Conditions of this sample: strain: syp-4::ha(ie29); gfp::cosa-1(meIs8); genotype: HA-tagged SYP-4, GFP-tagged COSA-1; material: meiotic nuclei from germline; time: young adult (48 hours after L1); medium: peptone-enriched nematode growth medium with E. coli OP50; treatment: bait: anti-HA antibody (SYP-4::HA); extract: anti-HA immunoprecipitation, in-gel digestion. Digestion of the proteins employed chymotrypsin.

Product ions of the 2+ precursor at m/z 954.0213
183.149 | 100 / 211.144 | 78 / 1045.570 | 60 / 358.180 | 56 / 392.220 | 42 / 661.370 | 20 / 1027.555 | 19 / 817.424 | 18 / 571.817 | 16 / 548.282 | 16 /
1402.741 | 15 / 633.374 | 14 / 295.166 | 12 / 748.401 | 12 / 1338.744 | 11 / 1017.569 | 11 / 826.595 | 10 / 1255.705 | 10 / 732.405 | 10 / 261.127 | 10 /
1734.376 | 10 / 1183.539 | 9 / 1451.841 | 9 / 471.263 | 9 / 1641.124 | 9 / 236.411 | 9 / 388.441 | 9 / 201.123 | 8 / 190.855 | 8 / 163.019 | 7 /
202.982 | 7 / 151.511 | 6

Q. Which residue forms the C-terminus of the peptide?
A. Y (tyrosine).

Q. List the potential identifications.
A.
  EIAPHLSSPLPIM[Oxidation]LPIY, 0.99

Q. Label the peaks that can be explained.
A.
y2+ 295.166
int. PIM[Oxidation] 358.180
y3+ 392.220
int. LPIM[Oxidation] 471.263
b5+ 548.282
b11++ 571.817
a6+ 633.374
b6+ 661.370
b7+ 748.401
b8-H2O+ 817.424
a10+ 1017.569
b10-H2O+ 1027.555
b10+ 1045.570
b12+ 1255.705
b13-CH4SO+ 1338.744
b13+ 1402.741